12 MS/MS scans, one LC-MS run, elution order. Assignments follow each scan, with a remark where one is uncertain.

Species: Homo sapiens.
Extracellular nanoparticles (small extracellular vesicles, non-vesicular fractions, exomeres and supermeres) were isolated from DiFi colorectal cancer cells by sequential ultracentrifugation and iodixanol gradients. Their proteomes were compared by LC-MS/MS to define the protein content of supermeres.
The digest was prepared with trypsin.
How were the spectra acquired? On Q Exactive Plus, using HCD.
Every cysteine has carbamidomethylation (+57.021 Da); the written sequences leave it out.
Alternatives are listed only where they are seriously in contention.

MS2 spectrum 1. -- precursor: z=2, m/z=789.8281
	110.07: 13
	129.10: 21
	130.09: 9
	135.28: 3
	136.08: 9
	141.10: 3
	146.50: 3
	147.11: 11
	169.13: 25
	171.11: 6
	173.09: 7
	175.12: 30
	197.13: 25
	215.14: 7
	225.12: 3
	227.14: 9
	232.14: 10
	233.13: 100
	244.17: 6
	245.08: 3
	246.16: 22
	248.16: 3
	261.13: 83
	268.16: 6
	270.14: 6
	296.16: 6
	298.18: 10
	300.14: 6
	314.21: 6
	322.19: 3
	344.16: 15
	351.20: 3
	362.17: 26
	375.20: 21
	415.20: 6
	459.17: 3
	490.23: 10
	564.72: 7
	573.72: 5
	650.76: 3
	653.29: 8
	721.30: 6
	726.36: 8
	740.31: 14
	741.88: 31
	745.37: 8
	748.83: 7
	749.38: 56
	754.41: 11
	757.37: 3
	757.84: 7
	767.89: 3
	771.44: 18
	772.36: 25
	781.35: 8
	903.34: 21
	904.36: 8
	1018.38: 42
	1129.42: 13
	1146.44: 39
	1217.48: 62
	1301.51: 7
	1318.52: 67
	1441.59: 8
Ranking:
1. M[Oxidation]LTAQDM[Dioxidation]SYDEAR (high, 90%)
Explained intensity: 62%
Cleavages seen: 10 of 12
Taxon: Homo sapiens
Order not fixed by the main ion series: M1-L2, M7-S8
Peak assignments:
mz,ion
136.08,imm Y
173.09,int(TA)
175.12,y1
197.13,b2-CH4SO
215.14,int(LT)
233.13,a2
245.08,int(DE)
246.16,y2
261.13,b2
298.18,b3-CH4SO
344.16,b3-H2O
362.17,b3
375.20,y3
415.20,b4-H2O
490.23,y4
564.72,y9-H2O 2+
573.72,y9 2+
650.76,y11-H2O 2+
653.29,y5
903.34,y7
1018.38,y8
1129.42,y9-NH3
1146.44,y9
1217.48,y10
1318.52,y11

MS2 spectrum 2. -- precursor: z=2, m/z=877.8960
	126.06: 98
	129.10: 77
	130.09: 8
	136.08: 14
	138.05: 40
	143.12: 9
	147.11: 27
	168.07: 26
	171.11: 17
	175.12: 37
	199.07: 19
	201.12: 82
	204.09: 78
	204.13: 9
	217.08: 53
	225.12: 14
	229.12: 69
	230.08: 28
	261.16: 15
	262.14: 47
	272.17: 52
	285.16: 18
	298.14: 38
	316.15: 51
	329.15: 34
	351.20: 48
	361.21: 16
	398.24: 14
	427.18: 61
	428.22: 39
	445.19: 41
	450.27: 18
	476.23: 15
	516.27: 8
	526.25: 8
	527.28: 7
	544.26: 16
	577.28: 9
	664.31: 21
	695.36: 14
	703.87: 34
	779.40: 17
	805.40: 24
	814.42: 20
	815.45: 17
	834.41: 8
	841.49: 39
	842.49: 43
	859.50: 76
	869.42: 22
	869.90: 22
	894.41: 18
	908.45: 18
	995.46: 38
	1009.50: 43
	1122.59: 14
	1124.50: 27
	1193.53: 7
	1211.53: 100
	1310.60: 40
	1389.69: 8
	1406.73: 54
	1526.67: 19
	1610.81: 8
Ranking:
1. DLSEVSETTESTDVKD (very high, 99%)
Explained intensity: 36%
Cleavages seen: 12 of 15
Taxon: Homo sapiens
Order not fixed by the main ion series: D1-L2, T9-E10, K15-D16
Peak assignments:
mz,ion
201.12,a2
229.12,b2
262.14,y2
298.14,b3-H2O
316.15,b3
361.21,y3
427.18,b4-H2O
445.19,b4
476.23,y4
516.27,a5
526.25,b5-H2O
544.26,b5
577.28,y5
664.31,y6
894.41,y8
995.46,y9
1124.50,y10
1193.53,y11-H2O
1211.53,y11
1310.60,y12
1526.67,y14

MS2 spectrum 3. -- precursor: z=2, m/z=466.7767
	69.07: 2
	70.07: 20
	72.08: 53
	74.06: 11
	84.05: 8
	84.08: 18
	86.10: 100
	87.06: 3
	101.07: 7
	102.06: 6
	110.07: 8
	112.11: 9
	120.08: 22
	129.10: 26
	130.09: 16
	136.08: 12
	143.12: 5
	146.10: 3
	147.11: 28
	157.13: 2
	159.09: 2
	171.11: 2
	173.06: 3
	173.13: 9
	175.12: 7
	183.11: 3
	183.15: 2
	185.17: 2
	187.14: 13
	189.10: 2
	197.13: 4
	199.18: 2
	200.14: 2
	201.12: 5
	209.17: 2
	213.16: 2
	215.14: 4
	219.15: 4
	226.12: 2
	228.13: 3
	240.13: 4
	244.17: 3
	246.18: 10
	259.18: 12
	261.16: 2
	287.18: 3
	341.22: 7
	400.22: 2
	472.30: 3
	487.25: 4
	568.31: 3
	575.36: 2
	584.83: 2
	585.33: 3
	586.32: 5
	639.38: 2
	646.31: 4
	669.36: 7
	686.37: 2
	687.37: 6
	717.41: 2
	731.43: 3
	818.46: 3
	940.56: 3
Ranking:
1. [Delta:H(2)C(2)]-PLYSVTVK (high, 90%)
Explained intensity: 66%
Cleavages seen: 5 of 7
Taxon: Homo sapiens
Order not fixed by the main ion series: P1-Y3
Peak assignments:
mz,ion
70.07,imm P
72.08,imm V
74.06,imm T
84.08,imm K-NH3
86.10,imm L/I
129.10,y1-H2O
130.09,y1-NH3
136.08,imm Y
147.11,y1
173.13,int(VT-CO)
183.11,int(VT-H2O)
201.12,int(VT)
209.17,a2
215.14,y4-NH3 2+
219.15,b2-H2O
246.18,y2
400.22,b3
487.25,b4
568.31,b5-H2O
586.32,b5
669.36,b6-H2O
687.37,b6

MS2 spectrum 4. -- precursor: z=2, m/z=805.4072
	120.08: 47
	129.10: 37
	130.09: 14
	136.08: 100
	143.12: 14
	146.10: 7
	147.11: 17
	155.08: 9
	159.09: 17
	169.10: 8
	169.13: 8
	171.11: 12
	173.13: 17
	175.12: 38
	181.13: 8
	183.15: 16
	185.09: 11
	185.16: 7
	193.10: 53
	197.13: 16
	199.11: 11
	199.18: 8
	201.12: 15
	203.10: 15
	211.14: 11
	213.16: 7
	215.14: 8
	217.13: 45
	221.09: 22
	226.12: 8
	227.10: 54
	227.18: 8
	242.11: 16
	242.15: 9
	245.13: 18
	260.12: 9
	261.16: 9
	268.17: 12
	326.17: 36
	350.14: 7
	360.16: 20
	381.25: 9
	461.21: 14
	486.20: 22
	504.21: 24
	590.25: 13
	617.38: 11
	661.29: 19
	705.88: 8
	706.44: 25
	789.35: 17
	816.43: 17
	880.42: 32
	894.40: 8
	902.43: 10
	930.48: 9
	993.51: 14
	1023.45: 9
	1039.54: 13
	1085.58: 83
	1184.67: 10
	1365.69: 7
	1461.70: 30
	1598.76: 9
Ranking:
1. [Delta:H(2)C(2)]-AFDSGIIPM[Oxidation]EFVNK (high, 90%)
Explained intensity: 28%
Cleavages seen: 7 of 13
Taxon: Homo sapiens
Order not fixed by the main ion series: A1-F2, S4-G5, P8-V12
Peak assignments:
mz,ion
120.08,imm F
129.10,y1-H2O
130.09,y1-NH3
147.11,y1
217.13,a2
245.13,b2
261.16,y2
350.14,int(FDS)
360.16,b3
381.25,int(GIIP)
486.20,b5-H2O
504.21,b5
816.43,y7-CH4SO
880.42,y7
993.51,y8
1365.69,y12

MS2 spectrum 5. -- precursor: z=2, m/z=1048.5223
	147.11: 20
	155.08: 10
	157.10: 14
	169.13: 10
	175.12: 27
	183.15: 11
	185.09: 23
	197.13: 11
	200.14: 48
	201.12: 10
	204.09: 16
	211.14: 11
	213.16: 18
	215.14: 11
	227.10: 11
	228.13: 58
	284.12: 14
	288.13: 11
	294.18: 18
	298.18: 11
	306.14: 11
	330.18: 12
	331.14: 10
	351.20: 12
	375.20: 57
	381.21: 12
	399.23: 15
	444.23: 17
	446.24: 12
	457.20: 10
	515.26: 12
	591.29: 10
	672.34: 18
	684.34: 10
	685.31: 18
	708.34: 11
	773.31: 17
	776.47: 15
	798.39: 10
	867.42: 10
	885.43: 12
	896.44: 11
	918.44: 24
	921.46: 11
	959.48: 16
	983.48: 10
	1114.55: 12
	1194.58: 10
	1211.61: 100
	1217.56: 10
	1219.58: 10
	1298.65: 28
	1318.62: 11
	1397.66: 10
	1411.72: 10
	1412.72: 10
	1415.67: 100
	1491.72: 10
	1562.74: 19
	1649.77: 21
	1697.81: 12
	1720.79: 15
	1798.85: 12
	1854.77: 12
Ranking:
1. SPITGNDLSPPVSFNLM[Dioxidation]FK (high, 90%)
Explained intensity: 40%
Cleavages seen: 12 of 18
Taxon: Homo sapiens
Order not fixed by the main ion series: S1-P2, G5-D7, P11-V12, S13-F14, N15-L16
Peak assignments:
mz,ion
147.11,y1
157.10,a2
185.09,b2
294.18,y2
298.18,b3
375.20,int(FNL)
381.21,b4-H2O
399.23,b4
457.20,y3
684.34,y5
685.31,b7
798.39,b8
867.42,b9-H2O
885.43,b9
918.44,y7
1114.55,y9
1194.58,y10-NH3
1211.61,y10
1298.65,y11
1411.72,y12
1412.72,b14
1697.81,y15
1798.85,y16

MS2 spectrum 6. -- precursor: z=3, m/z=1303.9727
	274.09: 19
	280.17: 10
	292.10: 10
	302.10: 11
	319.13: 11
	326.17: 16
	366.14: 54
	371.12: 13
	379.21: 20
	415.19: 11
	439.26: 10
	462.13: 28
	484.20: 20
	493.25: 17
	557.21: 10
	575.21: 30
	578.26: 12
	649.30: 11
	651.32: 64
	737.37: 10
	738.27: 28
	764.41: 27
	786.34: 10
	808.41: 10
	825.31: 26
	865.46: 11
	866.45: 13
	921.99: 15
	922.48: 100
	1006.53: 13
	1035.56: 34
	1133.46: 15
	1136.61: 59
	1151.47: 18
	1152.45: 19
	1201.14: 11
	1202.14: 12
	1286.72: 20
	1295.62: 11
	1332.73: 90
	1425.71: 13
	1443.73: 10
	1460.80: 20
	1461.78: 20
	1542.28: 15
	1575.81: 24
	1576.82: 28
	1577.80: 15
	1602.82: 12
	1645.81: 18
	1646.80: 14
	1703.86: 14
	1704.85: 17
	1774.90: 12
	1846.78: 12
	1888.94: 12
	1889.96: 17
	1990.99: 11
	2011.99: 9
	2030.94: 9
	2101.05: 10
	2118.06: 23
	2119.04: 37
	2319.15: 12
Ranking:
1. DDACLYSPASAPEVITVGATN[Deamidated]AQDQPVTLGTLGTNFGR at M+2 (moderate, 70%)
2. DDACLYSPASAPEVITVGATNAQDQ[Deamidated]PVTLGTLGTNFGR at M+2 (very low, 5%)
3. DDACLYSPASAPEVITVGATNAQ[Deamidated]DQPVTLGTLGTNFGR at M+2 (very low, 5%)
4. DDACLYSPASAPEVITVGATNAQDQPVTLGTLGTNFGR at M+3 (very low, 5%)
Taxon: Homo sapiens
Peak assignments for the first candidate:
mz,ion
302.10,b3
326.17,int(PEV)
379.21,y3
439.26,int(PEVI)
462.13,b4
493.25,y4
557.21,b5-H2O
575.21,b5
651.32,y6
738.27,b6
764.41,y7
825.31,b7
865.46,y8
866.45,y8 M+1
922.48,y9
1035.56,y10
1133.46,b11-H2O
1136.61,y11
1151.47,b11
1332.73,y13
1443.73,y14-NH3
1460.80,y14
1542.28,y31 2+
1575.81,y15
1576.82,y32-H2O 2+
1703.86,y16
1774.90,y17
1889.96,y18
1990.99,y19
2101.05,y21-H2O
2119.04,y21
2319.15,y23

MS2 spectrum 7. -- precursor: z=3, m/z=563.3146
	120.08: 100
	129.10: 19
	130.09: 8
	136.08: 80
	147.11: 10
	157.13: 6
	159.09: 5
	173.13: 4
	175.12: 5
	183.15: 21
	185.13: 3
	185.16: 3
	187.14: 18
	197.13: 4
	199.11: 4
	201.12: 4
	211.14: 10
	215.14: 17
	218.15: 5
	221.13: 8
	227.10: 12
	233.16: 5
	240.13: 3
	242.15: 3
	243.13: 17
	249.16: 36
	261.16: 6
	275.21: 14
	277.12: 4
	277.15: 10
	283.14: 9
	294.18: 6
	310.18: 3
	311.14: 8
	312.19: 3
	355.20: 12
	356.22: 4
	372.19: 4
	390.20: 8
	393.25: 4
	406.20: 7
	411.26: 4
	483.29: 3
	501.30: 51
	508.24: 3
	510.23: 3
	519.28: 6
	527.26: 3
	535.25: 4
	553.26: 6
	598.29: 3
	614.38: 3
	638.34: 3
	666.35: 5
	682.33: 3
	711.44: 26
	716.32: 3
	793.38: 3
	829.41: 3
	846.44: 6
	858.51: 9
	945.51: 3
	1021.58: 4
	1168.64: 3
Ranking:
1. YIELFYFPIPEKK at M+1 (very high, 99%)
Explained intensity: 81%
Cleavages seen: 10 of 12
Taxon: Homo sapiens
Order not fixed by the main ion series: Y1-I2, P10-E11
Peak assignments:
mz,ion
120.08,imm F
129.10,y1-H2O
130.09,y1-NH3
136.08,imm Y
147.11,y1
183.15,int(PI-CO)
199.11,int(PE-CO)
211.14,int(PI)
215.14,int(IE-CO)
227.10,int(PE)
233.16,int(LF-CO)
242.15,y4-H2O 2+
243.13,int(IE)
249.16,a2
261.16,int(LF)
275.21,y2
277.15,b2
283.14,int(FY-CO)
311.14,int(FY)
355.20,int(PEK)
356.22,int(IEL)
372.19,int(ELF-H2O)
390.20,int(ELF)
406.20,b3
483.29,y4-H2O
501.30,y4
519.28,b4
553.26,int(ELFY)
614.38,y5
666.35,b5
711.44,y6
829.41,b6
858.51,y7
1021.58,y8
1168.64,y9

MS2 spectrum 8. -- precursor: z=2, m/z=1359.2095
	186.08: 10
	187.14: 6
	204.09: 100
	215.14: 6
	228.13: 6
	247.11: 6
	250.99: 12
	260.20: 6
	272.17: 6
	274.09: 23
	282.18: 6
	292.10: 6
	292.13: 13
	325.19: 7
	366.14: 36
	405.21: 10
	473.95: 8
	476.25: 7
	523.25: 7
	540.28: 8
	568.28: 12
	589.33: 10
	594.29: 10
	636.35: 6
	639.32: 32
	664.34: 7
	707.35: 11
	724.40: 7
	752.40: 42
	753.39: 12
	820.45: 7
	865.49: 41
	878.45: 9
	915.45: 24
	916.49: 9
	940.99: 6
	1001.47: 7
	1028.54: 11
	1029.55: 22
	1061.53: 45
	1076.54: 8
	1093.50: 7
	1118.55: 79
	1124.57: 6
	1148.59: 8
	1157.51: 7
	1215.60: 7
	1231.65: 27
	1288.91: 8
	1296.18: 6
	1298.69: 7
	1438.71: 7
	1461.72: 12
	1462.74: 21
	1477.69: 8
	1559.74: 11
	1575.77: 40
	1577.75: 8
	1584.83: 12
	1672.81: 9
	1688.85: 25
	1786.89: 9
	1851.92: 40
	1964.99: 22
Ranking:
1. AGYLYALLYLNTEIGPGTVCESAIK at M+1 (very high, 99%)
Explained intensity: 53%
Cleavages seen: 14 of 24
Taxon: Homo sapiens
Order not fixed by the main ion series: A1-Y3, T12-E13, P16-V19, C20-A23, I24-K25
Peak assignments:
mz,ion
228.13,int(LN)
260.20,y2
292.13,b3
325.19,int(IGPG)
405.21,b4
540.28,a5
568.28,b5
639.32,b6
707.35,y6
724.40,a7
752.40,b7
865.49,b8
1028.54,b9
1029.55,b9 M+1
1061.53,y10
1118.55,y11
1231.65,y12
1461.72,y14
1462.74,y14 M+1
1575.77,y15
1688.85,y16
1851.92,y17
1964.99,y18

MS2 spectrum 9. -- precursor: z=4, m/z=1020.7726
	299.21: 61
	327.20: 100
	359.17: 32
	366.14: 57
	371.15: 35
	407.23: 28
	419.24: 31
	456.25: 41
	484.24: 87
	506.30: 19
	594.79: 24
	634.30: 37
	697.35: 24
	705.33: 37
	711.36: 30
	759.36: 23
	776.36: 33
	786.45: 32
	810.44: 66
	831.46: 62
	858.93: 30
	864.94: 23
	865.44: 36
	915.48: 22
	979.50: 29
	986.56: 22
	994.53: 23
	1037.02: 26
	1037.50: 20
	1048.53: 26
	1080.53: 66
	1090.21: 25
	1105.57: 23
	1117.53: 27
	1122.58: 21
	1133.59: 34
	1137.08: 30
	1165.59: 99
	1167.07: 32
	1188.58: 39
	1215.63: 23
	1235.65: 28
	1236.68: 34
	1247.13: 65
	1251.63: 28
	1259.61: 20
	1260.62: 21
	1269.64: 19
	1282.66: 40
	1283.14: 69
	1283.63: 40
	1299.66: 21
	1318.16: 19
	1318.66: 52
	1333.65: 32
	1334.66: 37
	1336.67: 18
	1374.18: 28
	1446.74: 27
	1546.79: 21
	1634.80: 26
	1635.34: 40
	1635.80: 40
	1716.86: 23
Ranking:
1. GAVVPDSALPFNFQAAYGLSDQLAQAISDHYPVEVM[Oxidation]LK at M+2 (high, 95%)
Explained intensity: 57%
Cleavages seen: 19 of 37
Taxon: Homo sapiens
Order not fixed by the main ion series: G1-V4, P5-A8, P10-Q14, A24-A26, S28-H30, P32-E34, M36-K38
Peak assignments:
mz,ion
299.21,a4
327.20,b4
359.17,int(PFN)
371.15,int(PDSA)
407.23,y3
484.24,int(PDSAL)
506.30,y4
634.30,int(PFNFQ)
697.35,b8
705.33,int(PFNFQA)
810.44,b9
831.46,y7
858.93,y15 2+
915.48,y16 2+
979.50,y17 2+
994.53,y8
1037.02,y18 2+
1080.53,y19 2+
1090.21,y29 3+
1133.59,y21-CH4SO 2+
1137.08,y20 2+
1165.59,y21 2+
1247.13,y22 2+
1269.64,y11-CH4SO
1282.66,y23 2+
1318.16,y24 2+
1318.66,y24 2+ M+1
1333.65,y11
1334.66,y11 M+1
1446.74,y12
1634.80,y29 2+
1716.86,y15

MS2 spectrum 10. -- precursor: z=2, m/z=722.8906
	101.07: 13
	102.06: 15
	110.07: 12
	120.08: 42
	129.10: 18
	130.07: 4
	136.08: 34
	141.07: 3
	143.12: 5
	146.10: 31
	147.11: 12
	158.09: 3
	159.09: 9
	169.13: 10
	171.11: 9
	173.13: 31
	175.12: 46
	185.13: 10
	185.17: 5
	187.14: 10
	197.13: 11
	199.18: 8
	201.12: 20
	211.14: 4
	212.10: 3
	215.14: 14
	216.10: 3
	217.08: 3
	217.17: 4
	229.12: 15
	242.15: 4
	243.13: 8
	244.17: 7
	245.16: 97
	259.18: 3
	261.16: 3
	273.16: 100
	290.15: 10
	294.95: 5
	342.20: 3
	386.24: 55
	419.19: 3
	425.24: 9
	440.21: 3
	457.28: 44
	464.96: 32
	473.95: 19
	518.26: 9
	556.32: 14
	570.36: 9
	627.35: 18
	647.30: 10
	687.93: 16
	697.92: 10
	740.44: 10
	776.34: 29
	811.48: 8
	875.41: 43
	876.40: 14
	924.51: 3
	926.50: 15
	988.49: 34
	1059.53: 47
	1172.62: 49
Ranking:
1. [Delta:H(2)C(2)]-VFLALVEEVEDR (high, 85%)
Explained intensity: 61%
Cleavages seen: 10 of 11
Taxon: Homo sapiens
Order not fixed by the main ion series: V1-F2
Peak assignments:
mz,ion
102.06,imm E
120.08,imm F
158.09,y1-NH3
175.12,y1
185.13,int(LA)
201.12,int(VE-CO)
229.12,int(VE)
245.16,a2
261.16,int(FL)
273.16,b2
290.15,y2
342.20,int(LVE)
386.24,b3
419.19,y3
457.28,b4
518.26,y4
570.36,b5
647.30,y5
776.34,y6
875.41,y7
988.49,y8
1059.53,y9
1172.62,y10

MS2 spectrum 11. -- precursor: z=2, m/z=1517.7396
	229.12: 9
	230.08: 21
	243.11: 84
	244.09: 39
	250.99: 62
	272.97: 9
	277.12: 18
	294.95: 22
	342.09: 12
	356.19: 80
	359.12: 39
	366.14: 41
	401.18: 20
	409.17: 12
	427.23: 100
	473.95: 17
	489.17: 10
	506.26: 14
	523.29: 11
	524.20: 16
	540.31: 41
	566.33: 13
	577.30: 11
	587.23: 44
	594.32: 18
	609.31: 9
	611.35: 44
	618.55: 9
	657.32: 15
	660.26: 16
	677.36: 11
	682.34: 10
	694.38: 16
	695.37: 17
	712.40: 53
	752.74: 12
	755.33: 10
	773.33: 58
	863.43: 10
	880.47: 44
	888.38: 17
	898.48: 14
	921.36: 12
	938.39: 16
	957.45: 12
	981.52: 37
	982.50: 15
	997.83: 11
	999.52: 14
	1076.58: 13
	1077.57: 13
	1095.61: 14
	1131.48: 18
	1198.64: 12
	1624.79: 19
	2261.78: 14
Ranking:
1. NQLALATWTIQGAANALSGDVWDIDNEF at M+1 (moderate, 65%)
2. NQLALATWTIQGAAN[Deamidated]ALSGDVWDIDNEF (very low, 20%)
Taxon: Homo sapiens
Peak assignments for the first candidate:
mz,ion
229.12,int(DI)
230.08,int(DN)
243.11,b2
244.09,int(NE)
277.12,y2-H2O
356.19,b3
359.12,int(DNE)
401.18,int(DVW)
409.17,y3
427.23,b4
523.29,b5-NH3
524.20,y4
540.31,b5
594.32,b6-NH3
611.35,b6
694.38,b7-H2O
695.37,b7-NH3
712.40,b7
880.47,b8-H2O
898.48,b8
921.36,y7-NH3
938.39,y7
981.52,b9-H2O
982.50,b9-NH3
999.52,b9

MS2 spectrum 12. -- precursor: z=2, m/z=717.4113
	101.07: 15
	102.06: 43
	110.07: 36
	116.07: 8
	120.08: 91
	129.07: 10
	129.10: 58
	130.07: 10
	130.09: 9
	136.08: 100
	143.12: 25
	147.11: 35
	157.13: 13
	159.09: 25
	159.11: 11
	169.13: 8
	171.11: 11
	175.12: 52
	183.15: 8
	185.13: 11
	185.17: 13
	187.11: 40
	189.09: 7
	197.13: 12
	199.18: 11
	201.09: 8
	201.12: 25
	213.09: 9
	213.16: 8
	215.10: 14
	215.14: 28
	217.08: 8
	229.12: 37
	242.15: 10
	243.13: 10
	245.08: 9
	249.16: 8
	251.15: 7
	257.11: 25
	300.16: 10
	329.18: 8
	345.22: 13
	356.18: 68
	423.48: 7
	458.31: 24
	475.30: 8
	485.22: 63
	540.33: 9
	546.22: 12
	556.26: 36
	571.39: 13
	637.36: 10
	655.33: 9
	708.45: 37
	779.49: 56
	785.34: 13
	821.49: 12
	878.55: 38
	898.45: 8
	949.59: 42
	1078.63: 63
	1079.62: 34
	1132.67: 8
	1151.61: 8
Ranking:
1. [Formyl]-DLVEAVAHILGIR (high, 85%)
Explained intensity: 51%
Cleavages seen: 10 of 12
Taxon: Homo sapiens
Order not fixed by the main ion series: D1-L2, G11-I12
Peak assignments:
mz,ion
102.06,imm E
110.07,imm H
143.12,int(AV-CO)
171.11,int(AV)
175.12,y1
185.17,int(LV-CO)
201.09,int(EA)
213.16,int(LV)
229.12,a2
242.15,int(AVA)
251.15,int(HI)
257.11,b2
300.16,int(VEA)
345.22,y3
356.18,b3
458.31,y4
475.30,y9 2+
485.22,b4
556.26,b5
571.39,y5
655.33,b6
708.45,y6
779.49,y7
878.55,y8
949.59,y9
1078.63,y10